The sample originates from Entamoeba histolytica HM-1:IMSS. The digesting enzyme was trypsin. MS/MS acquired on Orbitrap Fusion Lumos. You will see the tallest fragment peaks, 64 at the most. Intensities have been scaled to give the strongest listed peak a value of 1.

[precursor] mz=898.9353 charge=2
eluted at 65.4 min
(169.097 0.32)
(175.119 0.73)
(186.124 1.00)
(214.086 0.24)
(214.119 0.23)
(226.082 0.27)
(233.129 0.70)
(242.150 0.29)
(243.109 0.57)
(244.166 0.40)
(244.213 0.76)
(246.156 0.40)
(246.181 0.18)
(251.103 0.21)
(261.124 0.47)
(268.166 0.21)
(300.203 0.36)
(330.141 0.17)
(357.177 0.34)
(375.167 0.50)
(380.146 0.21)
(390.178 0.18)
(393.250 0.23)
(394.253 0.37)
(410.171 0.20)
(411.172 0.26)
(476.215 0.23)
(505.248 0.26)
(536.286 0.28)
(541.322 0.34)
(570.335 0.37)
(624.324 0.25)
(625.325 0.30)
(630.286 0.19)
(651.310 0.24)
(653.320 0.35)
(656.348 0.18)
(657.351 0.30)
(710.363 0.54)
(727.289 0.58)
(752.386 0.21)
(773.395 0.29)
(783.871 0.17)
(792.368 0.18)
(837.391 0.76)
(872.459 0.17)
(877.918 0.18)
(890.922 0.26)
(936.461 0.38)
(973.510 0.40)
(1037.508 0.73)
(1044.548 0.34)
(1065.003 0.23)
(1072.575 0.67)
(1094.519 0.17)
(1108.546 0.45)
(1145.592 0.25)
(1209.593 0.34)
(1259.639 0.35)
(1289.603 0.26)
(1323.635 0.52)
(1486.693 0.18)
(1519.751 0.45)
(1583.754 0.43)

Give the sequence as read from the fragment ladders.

Precursor record: m/z 898.9353 | charge 2+ | neutral mass 1795.856 Da.

y series, C-terminal end first, starting from the mass of water plus a proton (19.018):
y1 175.119: +156.101 = R
y ion 536.286: +361.167 = unidentified residues
y ion 651.310: +115.024 = D
y ion 837.391: +186.081 = W
y ion 936.461: +99.070 = V
y ion 1037.508: +101.047 = T
y ion 1108.546: +71.038 = A
y ion 1209.593: +101.047 = T
y ion 1323.635: +114.042 = N
y ion 1486.693: +163.058 = Y
y ion 1583.754: +97.061 = P
Intact peptide (MH+) less the final y ion: 213.11 = possibly G + R, or N + V (order not shown)

Result: <213.11>PYNTATVWD<361.167>R, incomplete where a mass is shown.

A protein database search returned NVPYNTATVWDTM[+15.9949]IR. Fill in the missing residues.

The gap of 213.11 is NV, calculated 213.111.
The gap of 361.167 is TM[+15.9949]I, calculated 361.167.
Peptide mass: 1795.856 Da (calculated).

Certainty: 0.99
Explained peaks: 175.119 y1; 186.124 a2; 214.119 b2; 375.167 internal PYN; 476.215 internal PYNT; 536.286 y4; 651.310 y5; 653.320 y11-H2O++; 773.395 y6-CH4SO; 783.871 y13-NH3++; 837.391 y6; 872.459 y7-CH4SO; 936.461 y7; 973.510 y8-CH4SO; 1037.508 y8; 1044.548 y9-CH4SO; 1108.546 y9; 1145.592 y10-CH4SO; 1209.593 y10; 1259.639 y11-CH4SO; 1323.635 y11; 1486.693 y12; 1519.751 y13-CH4SO; 1583.754 y13